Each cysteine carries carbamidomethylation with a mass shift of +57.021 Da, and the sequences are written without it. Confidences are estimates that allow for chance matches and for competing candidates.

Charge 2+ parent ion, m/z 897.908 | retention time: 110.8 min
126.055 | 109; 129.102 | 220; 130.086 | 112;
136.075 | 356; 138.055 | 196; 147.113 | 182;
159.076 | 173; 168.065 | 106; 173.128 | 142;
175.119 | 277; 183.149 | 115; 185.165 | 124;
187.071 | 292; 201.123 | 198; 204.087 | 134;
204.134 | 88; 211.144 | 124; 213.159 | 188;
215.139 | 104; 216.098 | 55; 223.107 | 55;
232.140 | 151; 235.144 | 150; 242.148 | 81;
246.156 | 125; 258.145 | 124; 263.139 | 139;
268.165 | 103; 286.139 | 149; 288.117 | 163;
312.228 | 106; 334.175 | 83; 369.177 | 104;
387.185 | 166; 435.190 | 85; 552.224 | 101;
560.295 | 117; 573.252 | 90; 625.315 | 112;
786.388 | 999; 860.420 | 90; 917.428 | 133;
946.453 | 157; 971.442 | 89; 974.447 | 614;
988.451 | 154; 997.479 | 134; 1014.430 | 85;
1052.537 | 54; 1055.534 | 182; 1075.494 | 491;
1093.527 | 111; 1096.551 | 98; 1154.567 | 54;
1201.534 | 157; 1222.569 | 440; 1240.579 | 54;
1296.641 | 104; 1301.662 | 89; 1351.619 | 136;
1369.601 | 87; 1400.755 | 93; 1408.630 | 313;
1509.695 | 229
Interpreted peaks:
  159.076 a2
  173.128 internal-VT-CO
  175.119 y1
  187.071 b2
  201.123 internal-VT
  246.156 y2
  258.145 a3
  286.139 b3
  288.117 internal-TGE
  369.177 b4-H2O
  387.185 b4
  435.190 internal-TGEF
  560.295 y4
  573.252 b6
  786.388 y6
  917.428 y7
  974.447 y8
  1075.494 y9
  1222.569 y10
  1351.619 y11
  1408.630 y12
  1509.695 y13
Assignment: DAVTGEFTGMPEQWAR
Reliability: firm, 99%
Modifications: none
Explained intensity: 52%
Bond coverage: 12 of 15
Measured neutral mass: 1793.801 Da
Order not fixed by the main ion series: D1-A2, P11-E12, Q13-W14

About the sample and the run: Source species: Homo sapiens. Sample conditions: material: colon mucosal biopsy (sigmoid colon); clinical group: healthy; treatment: snap frozen; time: 0 min before stabilization; method: label-free nanoLC-MS/MS, Q Exactive Plus, positive HCD. The fragments were produced by HCD.